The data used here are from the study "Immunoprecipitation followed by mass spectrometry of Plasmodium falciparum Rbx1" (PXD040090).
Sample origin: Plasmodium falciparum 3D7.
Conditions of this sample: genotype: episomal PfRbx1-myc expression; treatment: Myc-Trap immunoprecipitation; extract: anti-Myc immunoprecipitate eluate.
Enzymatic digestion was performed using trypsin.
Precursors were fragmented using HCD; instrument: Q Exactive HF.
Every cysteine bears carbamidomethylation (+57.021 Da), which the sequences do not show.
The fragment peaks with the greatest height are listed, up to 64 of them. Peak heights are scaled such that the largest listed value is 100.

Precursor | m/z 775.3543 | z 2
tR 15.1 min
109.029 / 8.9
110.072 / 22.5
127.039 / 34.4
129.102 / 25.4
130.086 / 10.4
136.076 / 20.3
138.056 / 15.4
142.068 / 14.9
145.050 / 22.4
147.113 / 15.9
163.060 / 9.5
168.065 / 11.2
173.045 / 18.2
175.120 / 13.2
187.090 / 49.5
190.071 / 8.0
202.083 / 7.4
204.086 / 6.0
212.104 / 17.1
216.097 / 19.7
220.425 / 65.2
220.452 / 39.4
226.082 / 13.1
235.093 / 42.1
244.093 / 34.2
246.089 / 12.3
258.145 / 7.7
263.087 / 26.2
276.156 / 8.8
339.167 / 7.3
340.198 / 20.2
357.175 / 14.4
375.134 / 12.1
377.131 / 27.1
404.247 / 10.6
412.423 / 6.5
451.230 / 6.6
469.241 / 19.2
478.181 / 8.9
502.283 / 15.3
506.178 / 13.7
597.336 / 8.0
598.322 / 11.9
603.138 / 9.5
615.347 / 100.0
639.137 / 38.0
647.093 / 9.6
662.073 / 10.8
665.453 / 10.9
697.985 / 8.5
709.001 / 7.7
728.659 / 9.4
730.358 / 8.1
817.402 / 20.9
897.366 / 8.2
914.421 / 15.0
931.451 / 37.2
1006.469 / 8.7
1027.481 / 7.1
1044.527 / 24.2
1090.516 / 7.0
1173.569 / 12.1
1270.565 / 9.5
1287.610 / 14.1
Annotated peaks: y1 +K (147.113), y2 +E (276.156), y3 +K (404.247), y5 +PN (615.347), y7 +SD (817.402), y8 +N (931.451), y9 +L (1044.527), y10 +E (1173.569), y11 +N (1287.610), b2 +MM (263.087), b3 +N (377.131), b4 +E (506.178), y1-H2O (129.102), y1-NH3 (130.086), y2-H2O (258.145), y5-H2O (597.336), y5-NH3 (598.322), y6-NH3^2 (357.175), y8-NH3 (914.421), a2 (235.093), a4 (478.181), internal PNK (340.198), internal MNE (375.134), internal PNKE (469.241)
Best hit: MMNELNSDPNKEK
Confidence in the match: 0.99
Also possible: n/a
PTMs: none | Formula: C62H104N18O24S2 | Calculated monoisotopic mass: 1548.6912 Da | Mass error: +1.8 ppm | Explained intensity: 44% | Bonds covered: 9 of 12 | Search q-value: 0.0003 | Protein: Branchpoint-bridging protein (PF3D7_0623600, C6KT72) | Precursor neutral mass: 1548.694 Da | Order not fixed by the main ion series: S7-D8, P9-N10